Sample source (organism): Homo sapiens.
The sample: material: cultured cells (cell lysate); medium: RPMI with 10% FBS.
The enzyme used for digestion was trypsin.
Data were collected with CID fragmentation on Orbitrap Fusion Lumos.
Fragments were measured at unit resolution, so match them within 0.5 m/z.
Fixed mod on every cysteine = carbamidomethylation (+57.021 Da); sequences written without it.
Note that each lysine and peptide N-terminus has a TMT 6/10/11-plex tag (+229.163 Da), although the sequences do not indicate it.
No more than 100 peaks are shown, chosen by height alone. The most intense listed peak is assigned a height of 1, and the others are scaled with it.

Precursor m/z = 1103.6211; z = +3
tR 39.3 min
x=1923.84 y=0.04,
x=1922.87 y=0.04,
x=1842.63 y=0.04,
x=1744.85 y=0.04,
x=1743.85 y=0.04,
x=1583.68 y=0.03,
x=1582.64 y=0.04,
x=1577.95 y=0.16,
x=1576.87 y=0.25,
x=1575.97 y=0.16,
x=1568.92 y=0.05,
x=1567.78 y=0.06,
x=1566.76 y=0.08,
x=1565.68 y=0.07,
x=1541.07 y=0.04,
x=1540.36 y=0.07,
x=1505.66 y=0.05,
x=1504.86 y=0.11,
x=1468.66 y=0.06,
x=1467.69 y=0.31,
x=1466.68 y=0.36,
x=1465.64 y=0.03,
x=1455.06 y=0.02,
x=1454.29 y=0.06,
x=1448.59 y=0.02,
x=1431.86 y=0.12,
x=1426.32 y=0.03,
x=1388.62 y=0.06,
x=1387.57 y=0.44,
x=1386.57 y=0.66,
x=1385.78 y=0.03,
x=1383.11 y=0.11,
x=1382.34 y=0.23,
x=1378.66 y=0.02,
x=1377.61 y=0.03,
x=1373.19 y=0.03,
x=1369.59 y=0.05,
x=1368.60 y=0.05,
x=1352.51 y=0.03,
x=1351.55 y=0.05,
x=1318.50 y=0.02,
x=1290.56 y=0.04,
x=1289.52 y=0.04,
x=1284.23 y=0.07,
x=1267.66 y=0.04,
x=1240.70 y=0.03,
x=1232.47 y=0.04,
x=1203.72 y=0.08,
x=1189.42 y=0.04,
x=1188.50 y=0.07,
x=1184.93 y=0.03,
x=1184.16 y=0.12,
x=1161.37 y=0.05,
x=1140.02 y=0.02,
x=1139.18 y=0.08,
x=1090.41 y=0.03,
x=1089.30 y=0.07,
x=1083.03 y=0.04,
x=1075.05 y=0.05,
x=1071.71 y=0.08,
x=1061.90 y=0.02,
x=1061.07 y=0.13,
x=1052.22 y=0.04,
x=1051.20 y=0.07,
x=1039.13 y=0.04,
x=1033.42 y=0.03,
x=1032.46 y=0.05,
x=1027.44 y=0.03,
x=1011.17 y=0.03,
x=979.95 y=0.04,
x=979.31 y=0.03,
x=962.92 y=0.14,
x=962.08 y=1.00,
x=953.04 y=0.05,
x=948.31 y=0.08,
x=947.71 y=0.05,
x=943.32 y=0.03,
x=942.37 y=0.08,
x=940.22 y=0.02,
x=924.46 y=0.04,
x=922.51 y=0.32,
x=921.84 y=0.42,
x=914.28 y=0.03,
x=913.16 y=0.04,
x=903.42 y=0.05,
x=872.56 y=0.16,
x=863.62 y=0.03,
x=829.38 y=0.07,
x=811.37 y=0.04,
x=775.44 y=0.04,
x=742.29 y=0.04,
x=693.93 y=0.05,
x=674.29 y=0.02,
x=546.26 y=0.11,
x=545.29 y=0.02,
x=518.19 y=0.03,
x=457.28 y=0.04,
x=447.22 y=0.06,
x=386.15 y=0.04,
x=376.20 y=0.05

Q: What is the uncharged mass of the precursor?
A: Subtract 1.00728 from the m/z and multiply the result by 3: 3307.841 Da.

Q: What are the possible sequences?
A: ATGSPVSIFVYDVKPGAEEQTQVAK
Certainty: 99%
Alternatives: none

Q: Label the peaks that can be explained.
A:
| m/z | ion |
|---|---|
| 376.20 | y1 |
| 447.22 | y2 |
| 546.26 | y3 or b4 |
| 674.29 | y4 |
| 742.29 | b6 |
| 775.44 | y5 |
| 811.37 | b7-H2O |
| 829.38 | b7 |
| 872.56 | y12++ |
| 903.42 | y6 |
| 922.51 | y13++ |
| 924.46 | b8-H2O |
| 942.37 | b8 |
| 943.32 | b8 iso1 |
| 962.08 | b14++ |
| 1032.46 | y7 |
| 1033.42 | y7 iso1 |
| 1039.13 | b16++ |
| 1061.07 | y15++ |
| 1139.18 | b18++ |
| 1184.16 | y17++ |
| 1188.50 | b10 |
| 1189.42 | b10 iso1 |
| 1203.72 | b19++ |
| 1240.70 | y18++ |
| 1267.66 | b20++ |
| 1284.23 | y19++ |
| 1289.52 | y10 |
| 1290.56 | y10 iso1 |
| 1351.55 | b11 |
| 1352.51 | b11 iso1 |
| 1368.60 | y11-H2O |
| 1382.34 | y21++ or b22++ |
| 1386.57 | y11 |
| 1387.57 | y11 iso1 |
| 1431.86 | b23++ |
| 1454.29 | y23++ |
| 1466.68 | b12 |
| 1467.69 | b12 iso1 |
| 1504.86 | y24++ |
| 1565.68 | b13 |
| 1566.76 | b13 iso1 |
| 1743.85 | y12 |
| 1744.85 | y12 iso1 |
| 1922.87 | b14 |
| 1923.84 | b14 iso1 |

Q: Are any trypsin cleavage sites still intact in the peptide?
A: No, none.

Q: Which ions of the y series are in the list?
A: y1, y2, y4, y5, y6, y7, y10, y11, y12, y13, y15, y17, y18, y19, y23 and y24.